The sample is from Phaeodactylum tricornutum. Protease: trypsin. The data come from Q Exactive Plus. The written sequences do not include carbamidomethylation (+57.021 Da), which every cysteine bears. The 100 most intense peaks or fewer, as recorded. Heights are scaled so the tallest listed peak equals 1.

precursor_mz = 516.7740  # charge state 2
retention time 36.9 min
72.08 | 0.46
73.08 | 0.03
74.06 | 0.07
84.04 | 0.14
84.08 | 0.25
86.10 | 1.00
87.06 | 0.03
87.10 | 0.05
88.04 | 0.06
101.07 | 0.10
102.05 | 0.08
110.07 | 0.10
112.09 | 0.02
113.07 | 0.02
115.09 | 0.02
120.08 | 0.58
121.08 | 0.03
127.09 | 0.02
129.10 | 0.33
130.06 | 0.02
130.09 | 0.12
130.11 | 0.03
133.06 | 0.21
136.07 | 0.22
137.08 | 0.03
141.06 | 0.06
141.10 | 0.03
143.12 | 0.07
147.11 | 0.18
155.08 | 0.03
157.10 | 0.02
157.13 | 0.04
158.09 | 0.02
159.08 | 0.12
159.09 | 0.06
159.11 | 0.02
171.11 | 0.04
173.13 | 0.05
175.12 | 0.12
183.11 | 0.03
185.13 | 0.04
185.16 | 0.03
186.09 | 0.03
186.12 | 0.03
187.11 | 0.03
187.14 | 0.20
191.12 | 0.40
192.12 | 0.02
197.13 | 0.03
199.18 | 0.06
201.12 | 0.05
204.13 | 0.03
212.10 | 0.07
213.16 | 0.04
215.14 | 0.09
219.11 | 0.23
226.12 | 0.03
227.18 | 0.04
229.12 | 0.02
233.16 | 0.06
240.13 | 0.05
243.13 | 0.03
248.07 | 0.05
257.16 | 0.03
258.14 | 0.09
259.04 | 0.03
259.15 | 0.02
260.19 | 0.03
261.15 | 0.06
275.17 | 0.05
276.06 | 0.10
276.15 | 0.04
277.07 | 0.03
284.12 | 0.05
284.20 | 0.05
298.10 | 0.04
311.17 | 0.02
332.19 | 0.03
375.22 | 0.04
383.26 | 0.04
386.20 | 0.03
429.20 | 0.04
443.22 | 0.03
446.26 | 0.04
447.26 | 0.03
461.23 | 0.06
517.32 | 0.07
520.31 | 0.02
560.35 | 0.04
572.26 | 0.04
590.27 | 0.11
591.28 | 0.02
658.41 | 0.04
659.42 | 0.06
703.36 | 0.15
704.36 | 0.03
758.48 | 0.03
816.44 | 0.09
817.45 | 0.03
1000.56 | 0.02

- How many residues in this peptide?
  The peptide has 9 residues.

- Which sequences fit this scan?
  1. DCVVLAVEK (confidence 99%)

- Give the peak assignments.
  147.11  y1
276.15  y2
375.22  y3
446.26  y4
658.41  y6
276.06  b2
129.10  y1-H2O
130.09  y1-NH3
258.14  y2-H2O
88.04  a1
248.07  a2
284.20  internal VLA
383.26  internal VVLA
72.08  immonium V
84.04  immonium E-H2O
84.08  immonium K-NH3
86.10  immonium L/I
102.05  immonium E
73.08  immonium V isotope
87.10  immonium L/I isotope
130.11  y1-H2O isotope
259.15  y2-H2O isotope
277.07  b2 isotope

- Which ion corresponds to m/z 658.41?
  m/z 658.41 represents y6, namely the last 6 residues (VLAVEK), charge 1+.